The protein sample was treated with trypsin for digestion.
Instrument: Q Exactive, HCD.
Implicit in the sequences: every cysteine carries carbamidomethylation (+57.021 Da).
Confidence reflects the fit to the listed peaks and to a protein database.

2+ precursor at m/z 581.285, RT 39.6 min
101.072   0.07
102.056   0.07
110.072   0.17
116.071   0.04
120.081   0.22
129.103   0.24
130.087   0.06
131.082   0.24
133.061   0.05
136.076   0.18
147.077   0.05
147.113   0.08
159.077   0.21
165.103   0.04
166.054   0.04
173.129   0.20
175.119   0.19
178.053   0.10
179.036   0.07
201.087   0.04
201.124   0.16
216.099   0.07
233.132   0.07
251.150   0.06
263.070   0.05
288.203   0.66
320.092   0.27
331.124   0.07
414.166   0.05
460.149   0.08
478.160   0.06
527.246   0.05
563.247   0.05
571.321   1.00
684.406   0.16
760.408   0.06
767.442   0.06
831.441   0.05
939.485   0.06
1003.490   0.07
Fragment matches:
131.082 a2
159.077 b2
175.119 y1
216.099 b3
263.070 DM(ox) internal
288.203 y2
320.092 GDM(ox) internal
331.124 b4
414.166 b5-CH4SO
460.149 b5-H2O
478.160 b5
527.246 b6-CH4SO
571.321 y5
684.406 y6
767.442 y7-CH4SO
831.441 y7
939.485 y9-CH4SO
1003.490 y9
Best match: SAGDM(ox)IPADIR
Certainty: very strong, 99%
Not ruled out: none in contention
Formula: C47H80N14O18S | Backbone bonds with an ion: 7 of 10 | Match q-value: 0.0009